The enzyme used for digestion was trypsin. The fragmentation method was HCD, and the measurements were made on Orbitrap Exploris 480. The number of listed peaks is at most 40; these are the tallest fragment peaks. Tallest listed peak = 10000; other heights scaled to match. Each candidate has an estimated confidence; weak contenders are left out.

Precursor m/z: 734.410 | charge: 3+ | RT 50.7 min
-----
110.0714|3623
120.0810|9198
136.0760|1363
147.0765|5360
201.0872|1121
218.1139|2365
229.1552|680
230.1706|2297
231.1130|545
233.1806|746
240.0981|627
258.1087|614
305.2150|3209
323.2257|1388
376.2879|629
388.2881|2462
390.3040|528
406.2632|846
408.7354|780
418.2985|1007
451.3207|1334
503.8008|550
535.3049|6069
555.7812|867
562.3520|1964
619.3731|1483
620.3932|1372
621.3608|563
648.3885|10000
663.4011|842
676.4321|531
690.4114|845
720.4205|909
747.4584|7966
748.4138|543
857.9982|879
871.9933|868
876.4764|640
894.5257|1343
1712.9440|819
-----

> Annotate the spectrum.
y1 147.0765
y2 218.1139
b1 406.2632
b2 535.3049
b3 648.3885
b4 747.4584
b5 894.5257
b10 2+ 871.9933
y2-NH3 201.0872
a3 620.3932
internal-EQ-H2O 240.0981
internal-EQ 258.1087
internal-EK[TMTpro] 562.3520
internal-GEK[TMTpro] 619.3731
internal-K[TMTpro]EQ 690.4114
internal-TGEK[TMTpro] 720.4205
internal-GEK[TMTpro]E 748.4138
imm(F) 120.0810
intact tag 305.2150

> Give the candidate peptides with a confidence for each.
[TMTpro]-TEIVFTGEK[TMTpro]EQLAQ [almost certain, 99%]

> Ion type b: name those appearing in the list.
b1, b2, b3, b4, b5 and b10.

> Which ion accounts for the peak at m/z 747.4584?
At m/z 747.4584 the ion is b4, which denotes the first 4 residues (TEIV), charge 1+.

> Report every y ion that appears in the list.
y1 and y2.

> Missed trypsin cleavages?
1 left uncut: after K9.